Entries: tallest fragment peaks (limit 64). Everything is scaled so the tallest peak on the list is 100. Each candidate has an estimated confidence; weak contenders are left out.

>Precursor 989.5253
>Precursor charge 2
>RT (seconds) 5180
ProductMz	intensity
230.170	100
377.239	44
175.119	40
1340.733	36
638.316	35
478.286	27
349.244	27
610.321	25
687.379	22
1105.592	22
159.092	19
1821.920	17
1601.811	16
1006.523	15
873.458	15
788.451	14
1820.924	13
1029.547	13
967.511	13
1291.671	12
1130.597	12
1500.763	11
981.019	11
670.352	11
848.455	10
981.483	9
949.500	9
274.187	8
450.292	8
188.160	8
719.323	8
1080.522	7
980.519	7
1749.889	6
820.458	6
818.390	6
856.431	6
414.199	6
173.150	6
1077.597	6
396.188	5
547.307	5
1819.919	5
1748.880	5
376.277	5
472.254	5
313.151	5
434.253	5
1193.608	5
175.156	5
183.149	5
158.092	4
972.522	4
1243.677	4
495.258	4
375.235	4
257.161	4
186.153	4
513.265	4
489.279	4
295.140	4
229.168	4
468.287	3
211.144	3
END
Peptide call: [TMT6plex]-FTC[Carbamidomethyl]PLTGVWPTNTVR
Conf.: secure, 99%
Modifications: a TMT 6/10/11-plex tag on the N-terminus and carbamidomethylation on C3; Precursor mass error: +0.8 ppm; Share of listed intensity explained: 80%; Backbone bonds with an ion: 13 of 14; Protein's organism: Canis lupus
Fragment assignments: 158.092 [y1-NH3+]; 159.092 [imm. W]; 175.119 [y1+]; 183.149 [PL-CO internal]; 211.144 [PL internal]; 230.170 [intact tag]; 257.161 [y2-NH3+]; 274.187 [y2+]; 295.140 [PTN-H2O internal]; 313.151 [PTN internal]; 349.244 [a1+]; 375.235 [y3+]; 377.239 [b1+]; 414.199 [PTNT internal]; 450.292 [a2+]; 472.254 [y4-NH3+]; 478.286 [b2+]; 489.279 [y4+]; 513.265 [PTNTV internal]; 610.321 [a3+]; 638.316 [b3+]; 670.352 [y6-NH3+]; 687.379 [y6+]; 820.458 [a5+]; 848.455 [b5+]; 856.431 [y7-NH3+]; 873.458 [y7+]; 949.500 [b6+]; 972.522 [y8+]; 980.519 [precursor-H2O++]; 981.019 [precursor-NH3++]; 1006.523 [b7+]; 1029.547 [y9+]; 1077.597 [a8+]; 1105.592 [b8+]; 1130.597 [y10+]; 1243.677 [y11+]; 1291.671 [b9+]; 1340.733 [y12+]; 1500.763 [y13+]; 1601.811 [y14+]

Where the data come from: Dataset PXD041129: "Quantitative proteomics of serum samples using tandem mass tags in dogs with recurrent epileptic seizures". Taxon: Canis lupus. Sample conditions: material: serum. Enzyme used for proteolysis: trypsin. Note that the instrument was Q Exactive.